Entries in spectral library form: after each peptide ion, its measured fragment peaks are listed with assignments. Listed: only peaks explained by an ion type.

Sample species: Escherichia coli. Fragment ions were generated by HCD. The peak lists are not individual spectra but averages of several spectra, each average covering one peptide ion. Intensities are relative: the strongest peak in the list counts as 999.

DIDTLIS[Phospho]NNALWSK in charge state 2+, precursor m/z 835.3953
129.10 148 y1-H2O
130.09 96 y1-NH3
147.11 193 y1
159.09 73 imm. W
187.14 86 int TL-CO
189.09 65 int DT-CO
197.13 47 int TL-H2O
199.07 80 int DT-H2O
201.12 999 a2
215.14 64 int TL
216.13 70 y2-H2O
217.08 267 int DT
229.12 480 b2
234.14 569 y2
344.14 253 b3
420.22 579 y3
427.18 471 b4-H2O
445.19 397 b4
467.13 41 int S[Phospho]NNA
507.77 60 y9-H3PO4^2
530.28 42 a5
533.31 206 y4
540.27 226 b5-H2O
558.28 88 b5
564.31 60 y10-H3PO4^2
604.35 88 y5
718.39 78 y6
832.43 93 y7
901.45 355 y8-H3PO4
999.43 175 y8
1014.54 803 y9-H3PO4
1039.51 56 b10-H3PO4
1127.62 206 y10-H3PO4
1228.67 100 y11-H3PO4
1343.69 118 y12-H3PO4
Probability correct: 99%

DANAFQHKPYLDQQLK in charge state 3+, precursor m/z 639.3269
136.08 200 imm. Y
147.11 356 y1
159.08 999 a2
169.06 145 b2-H2O
187.07 341 b2
226.15 128 int KP
233.13 176 int PY-CO
260.20 209 y2
261.12 119 int PY
266.16 450 int HK
301.11 266 b3
355.13 92 b4-NH3
372.15 302 b4
413.19 99 int FQH
499.29 145 y4-NH3
516.31 170 y4
541.29 123 int FQHK
631.34 100 y5
690.87 90 y11-NH3^2
744.42 201 y6
772.90 135 y12^2
773.42 115 y12^2+i
865.45 138 y14^2
1004.54 725 y8
1132.62 91 y9
Probability correct: 99%

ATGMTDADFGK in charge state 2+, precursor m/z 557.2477
104.05 431 imm. M
120.08 571 imm. F
129.10 748 y1-H2O
130.09 447 y1-NH3
145.10 999 a2
147.11 730 y1
155.08 463 b2-H2O
159.08 222 int TG
161.07 175 int GM-CO
173.09 576 b2
186.12 137 y2-H2O
189.07 147 int GM
189.09 310 int TD-CO
204.13 621 y2
212.10 874 b3-H2O
217.08 225 int TD
230.11 241 b3
288.12 110 int TDA
302.10 162 int DAD
351.20 833 y3
403.15 315 int TDAD
466.23 308 y4
537.27 388 y5
652.29 346 y6
753.34 636 y7
884.39 177 y8
941.40 358 y9
Probability correct: 99%